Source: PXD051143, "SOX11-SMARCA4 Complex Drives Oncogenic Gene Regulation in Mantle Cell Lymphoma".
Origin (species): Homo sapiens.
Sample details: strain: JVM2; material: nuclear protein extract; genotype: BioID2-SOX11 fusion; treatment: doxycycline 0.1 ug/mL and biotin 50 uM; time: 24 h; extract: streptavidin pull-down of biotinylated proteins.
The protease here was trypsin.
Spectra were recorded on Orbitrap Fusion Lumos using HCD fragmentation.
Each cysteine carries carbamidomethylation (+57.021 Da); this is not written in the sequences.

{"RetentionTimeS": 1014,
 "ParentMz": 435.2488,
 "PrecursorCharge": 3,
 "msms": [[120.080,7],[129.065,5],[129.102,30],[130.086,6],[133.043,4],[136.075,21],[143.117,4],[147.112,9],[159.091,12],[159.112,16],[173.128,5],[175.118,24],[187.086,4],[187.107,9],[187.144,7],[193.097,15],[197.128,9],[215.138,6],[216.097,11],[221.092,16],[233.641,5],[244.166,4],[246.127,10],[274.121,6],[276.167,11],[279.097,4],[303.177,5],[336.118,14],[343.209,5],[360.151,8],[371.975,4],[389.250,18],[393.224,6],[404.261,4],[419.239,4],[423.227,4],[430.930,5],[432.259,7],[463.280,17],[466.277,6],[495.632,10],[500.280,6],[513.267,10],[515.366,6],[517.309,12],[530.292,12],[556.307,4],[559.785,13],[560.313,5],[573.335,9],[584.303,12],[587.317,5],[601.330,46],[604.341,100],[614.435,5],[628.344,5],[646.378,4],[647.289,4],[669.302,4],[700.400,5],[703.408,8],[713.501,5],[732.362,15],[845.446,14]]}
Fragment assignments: 159.11: int VS-28, 175.12: y1, 187.11: int VS, 187.14: int IT-28, 197.13: int IT-18, 215.14: int IT, 216.10: int SQ, 276.17: y2, 360.15: int SSNA, 389.25: y3, 500.28: y4-17, 513.27: b5-17, 517.31: y4, 530.29: b5, 556.31: b11-18^2, 573.34: a6, 584.30: b6-17, 587.32: y5-17, 601.33: b6, 604.34: y5, 700.40: b7, 703.41: y6
Matches:
1. KLSSNAVSQITR (99%)
PTMs: none
Formula: C54H98N18O19
Calculated mass: 1302.7256 Da
Precursor mass error: -0.8 ppm
Order not shown by the fragments: K1-N5